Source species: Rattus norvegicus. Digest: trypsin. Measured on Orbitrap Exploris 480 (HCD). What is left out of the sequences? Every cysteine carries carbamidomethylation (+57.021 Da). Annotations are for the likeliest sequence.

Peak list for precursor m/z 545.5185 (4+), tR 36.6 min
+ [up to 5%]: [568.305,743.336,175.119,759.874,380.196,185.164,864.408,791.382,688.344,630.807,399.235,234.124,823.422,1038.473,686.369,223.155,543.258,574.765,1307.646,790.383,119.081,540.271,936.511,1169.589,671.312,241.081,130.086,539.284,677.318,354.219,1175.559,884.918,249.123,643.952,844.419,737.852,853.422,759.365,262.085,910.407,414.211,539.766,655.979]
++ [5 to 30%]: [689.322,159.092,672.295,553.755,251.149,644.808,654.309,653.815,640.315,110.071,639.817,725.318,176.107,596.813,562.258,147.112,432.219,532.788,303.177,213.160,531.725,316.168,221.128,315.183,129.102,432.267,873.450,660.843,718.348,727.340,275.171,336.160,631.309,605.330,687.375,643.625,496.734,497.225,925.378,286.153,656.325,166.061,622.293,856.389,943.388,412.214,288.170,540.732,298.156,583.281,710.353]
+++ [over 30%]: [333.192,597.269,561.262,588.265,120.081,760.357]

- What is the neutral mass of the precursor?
  Subtract 1.00728 from the m/z and multiply the result by 4: 2178.045 Da.

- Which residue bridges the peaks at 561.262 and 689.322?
  Observed 128.060, residue mass 128.059, matched to glutamine (Q).

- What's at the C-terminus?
  Arginine, written R.

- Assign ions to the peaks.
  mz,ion
175.119,y1 +R
303.177,y2 +Q
432.219,y3 +E
561.262,y4 +E
689.322,y5 +Q
760.357,y6 +A
873.450,y7 +L
251.149,b2 +IH
380.196,b3 +E
727.340,b6 +EFA
864.408,b7 +H
496.734,b8^2+ +Q
553.755,b9^2+ +N
597.269,b10^2+ +S
653.815,b11^2+ +L
710.353,b12^2+ +L
540.271,b14^3+ +AQ
583.281,b15^3+ +E
286.153,y2-NH3
414.211,y3-H2O
543.258,y4-H2O
671.312,y5-H2O
672.295,y5-NH3
336.160,y5-H2O^2+
743.336,y6-NH3
1169.589,y10-H2O
718.348,y12-NH3^2+
588.265,b10-H2O^2+
644.808,b11-H2O^2+
223.155,a2
110.071,immonium H
120.081,immonium F

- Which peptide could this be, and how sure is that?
  IHEEFAHQNSLLAQEEQR
Assignment confidence: 99%
Could also be: none

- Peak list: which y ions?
  y1, y2, y3, y4, y5, y6 and y7.